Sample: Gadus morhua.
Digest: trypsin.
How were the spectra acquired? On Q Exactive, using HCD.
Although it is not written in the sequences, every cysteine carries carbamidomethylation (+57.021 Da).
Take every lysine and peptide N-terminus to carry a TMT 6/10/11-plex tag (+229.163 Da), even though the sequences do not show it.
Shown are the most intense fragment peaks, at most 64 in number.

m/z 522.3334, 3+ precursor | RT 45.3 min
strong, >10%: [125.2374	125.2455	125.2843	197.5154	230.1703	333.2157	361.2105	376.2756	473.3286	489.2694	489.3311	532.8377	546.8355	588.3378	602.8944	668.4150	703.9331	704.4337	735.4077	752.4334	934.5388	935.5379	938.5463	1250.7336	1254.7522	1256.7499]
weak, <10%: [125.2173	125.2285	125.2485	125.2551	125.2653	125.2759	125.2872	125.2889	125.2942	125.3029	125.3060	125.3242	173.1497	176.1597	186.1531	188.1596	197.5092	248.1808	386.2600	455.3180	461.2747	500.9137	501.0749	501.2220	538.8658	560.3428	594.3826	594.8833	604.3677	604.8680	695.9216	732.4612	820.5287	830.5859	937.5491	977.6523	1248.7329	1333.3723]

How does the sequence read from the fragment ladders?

The precursor, m/z 522.3334 with charge state 3+, has neutral mass 1563.978 Da.

y series, C-terminal residue first, counted from water plus a proton (19.018):
y1 376.2756: +357.2578 = K(+229.16)
y2 473.3286: +97.0530 = P
y3 830.5859: +357.2573 = K(+229.16)
y4 977.6523: +147.0664 = F
Difference between MH+ and the last y ion: 587.33 = an unassigned stretch

b series from the N-terminal end, starting value H+ (1.007):
b1 361.2105: +360.2032 = M with the terminal +229.16
b2 489.2694: +128.0589 = Q
b3 588.3378: +99.0684 = V
b4 735.4077: +147.0699 = F
Between the last b ion and the whole peptide (MH+ - H2O): 811.57 = an unassigned stretch

Match = MQVFKPK, mass (calc.) = 1563.978 Da.

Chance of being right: 0.99
Fragment matches:
- 473.3286: y2
- 230.1703: whole tag
- 489.2694: b2
- 546.8355: b5++
- 588.3378: b3
- 361.2105: b1
- 602.8944: y6++
- 376.2756: y1
- 489.3311: y4++
- 735.4077: b4
- 333.2157: a1
- 560.3428: a3
- 977.6523: y4
- 538.8658: y5++
- 455.3180: y2-H2O
- 594.8833: y6-NH3++ 13C
- 732.4612: QVFK internal
- 830.5859: y3
- 594.3826: y6-NH3++
- 461.2747: a2